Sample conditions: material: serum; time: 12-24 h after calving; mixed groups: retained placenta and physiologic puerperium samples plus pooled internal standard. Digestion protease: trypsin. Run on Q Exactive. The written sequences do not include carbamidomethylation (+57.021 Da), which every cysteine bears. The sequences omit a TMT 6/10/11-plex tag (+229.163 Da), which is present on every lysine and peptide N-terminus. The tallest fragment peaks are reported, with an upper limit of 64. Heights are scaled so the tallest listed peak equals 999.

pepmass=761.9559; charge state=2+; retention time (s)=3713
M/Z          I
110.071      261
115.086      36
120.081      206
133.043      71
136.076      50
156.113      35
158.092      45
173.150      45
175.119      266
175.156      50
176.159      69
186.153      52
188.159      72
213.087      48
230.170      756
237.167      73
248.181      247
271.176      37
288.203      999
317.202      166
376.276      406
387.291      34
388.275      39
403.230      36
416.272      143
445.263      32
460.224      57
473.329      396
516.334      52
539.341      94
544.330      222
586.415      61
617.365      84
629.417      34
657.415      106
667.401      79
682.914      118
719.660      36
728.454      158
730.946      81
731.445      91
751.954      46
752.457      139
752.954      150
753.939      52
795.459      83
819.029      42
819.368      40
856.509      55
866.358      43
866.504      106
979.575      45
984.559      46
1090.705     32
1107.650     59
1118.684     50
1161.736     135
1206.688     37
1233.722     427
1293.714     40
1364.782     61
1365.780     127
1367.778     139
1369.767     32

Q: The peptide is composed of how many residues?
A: Length: 9 residues.

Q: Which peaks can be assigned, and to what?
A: 136.076 -> imm(Y), 230.170 -> whole tag, 317.202 -> b1, 376.276 -> y1, 388.275 -> a2, 416.272 -> b2, 516.334 -> a3, 539.341 -> y2, 544.330 -> b3, 629.417 -> a4, 657.415 -> b4, 667.401 -> y3, 728.454 -> b5, 752.954 -> precursor-H2O²⁺, 795.459 -> y4, 856.509 -> b6, 866.504 -> y5, 979.575 -> y6, 984.559 -> b7, 1107.650 -> y7, 1206.688 -> y8

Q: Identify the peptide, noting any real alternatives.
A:
#1 SVQLAQQYK (0.99)

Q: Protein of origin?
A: Apolipoprotein B (APOB, E1BNR0), residues 2352 to 2360.

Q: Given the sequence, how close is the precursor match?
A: The calculated m/z comes out at 761.9533, for an error of +3.4 ppm.

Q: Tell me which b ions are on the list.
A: b1, b2, b3, b4, b5, b6 and b7.

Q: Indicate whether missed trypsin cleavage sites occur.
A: Zero missed sites.